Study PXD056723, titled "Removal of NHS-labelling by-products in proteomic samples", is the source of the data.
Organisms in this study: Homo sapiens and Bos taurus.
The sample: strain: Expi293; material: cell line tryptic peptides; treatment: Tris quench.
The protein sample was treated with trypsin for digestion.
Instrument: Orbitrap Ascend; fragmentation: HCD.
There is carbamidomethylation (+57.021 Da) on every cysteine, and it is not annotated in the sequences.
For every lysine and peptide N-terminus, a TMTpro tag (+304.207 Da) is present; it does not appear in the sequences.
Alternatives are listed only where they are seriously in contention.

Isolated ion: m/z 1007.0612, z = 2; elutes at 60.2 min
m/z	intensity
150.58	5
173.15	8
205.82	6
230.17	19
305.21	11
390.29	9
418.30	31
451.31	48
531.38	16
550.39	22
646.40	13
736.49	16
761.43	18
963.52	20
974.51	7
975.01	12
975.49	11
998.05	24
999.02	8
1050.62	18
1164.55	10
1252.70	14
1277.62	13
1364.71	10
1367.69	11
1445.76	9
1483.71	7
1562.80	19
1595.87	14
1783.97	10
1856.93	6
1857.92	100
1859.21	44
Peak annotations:
305.21 → whole tag
418.30 → b1
451.31 → y1
531.38 → b2
550.39 → y2
646.40 → b3
736.49 → y4
761.43 → b4
998.05 → p-H2O 2+
1050.62 → y7
1164.55 → b8
1252.70 → y9
1364.71 → b10
1445.76 → b11-H2O
1562.80 → b12
1595.87 → y12
Candidates:
#1 IIDDSDSNLSVVK (0.50)
#2 ILDDSDSNLSVVK (0.50)